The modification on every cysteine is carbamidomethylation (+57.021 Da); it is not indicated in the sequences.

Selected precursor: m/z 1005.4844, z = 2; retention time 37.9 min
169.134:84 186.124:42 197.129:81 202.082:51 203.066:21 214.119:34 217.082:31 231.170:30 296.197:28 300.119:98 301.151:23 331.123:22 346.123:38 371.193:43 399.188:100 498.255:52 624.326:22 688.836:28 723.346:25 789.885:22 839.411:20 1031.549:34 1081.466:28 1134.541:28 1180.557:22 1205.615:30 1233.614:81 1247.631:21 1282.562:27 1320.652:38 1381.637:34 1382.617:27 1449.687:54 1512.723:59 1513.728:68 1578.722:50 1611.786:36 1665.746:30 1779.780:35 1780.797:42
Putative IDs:
* SDPVVSYRETVSEESNVL - very high, 99%
Formula: C85H136N22O34
Calculated mass: 2008.9589 Da
Precursor error: -2.3 ppm
Explained intensity: 76%
Bond coverage: 11 of 17
Species: Homo sapiens
Termini: one end was not made by the enzyme
Residues whose order the peaks leave open: S1-D2, S6-T10, V17-L18
Peak assignments:
internal PV-CO 169.134
internal NV-CO 186.124
internal PV 197.129
internal SN 202.082
b2 203.066
internal NV 214.119
internal SE 217.082
y2 231.170
internal PVV 296.197
b3 300.119
internal SNV 301.151
internal ESN 331.123
internal SEE 346.123
a4 371.193
b4 399.188
b5 498.255
b10 1134.541
a11 1205.615
b11 1233.614
b12 1320.652
b13 1449.687
y13 1512.723
y13 isotope 1513.728
b14 1578.722
y14 1611.786
b15 1665.746

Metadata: The sample under study is from Homo sapiens. The digestion used trypsin. For these measurements the instrument was LTQ Orbitrap Elite and fragmentation was done by HCD.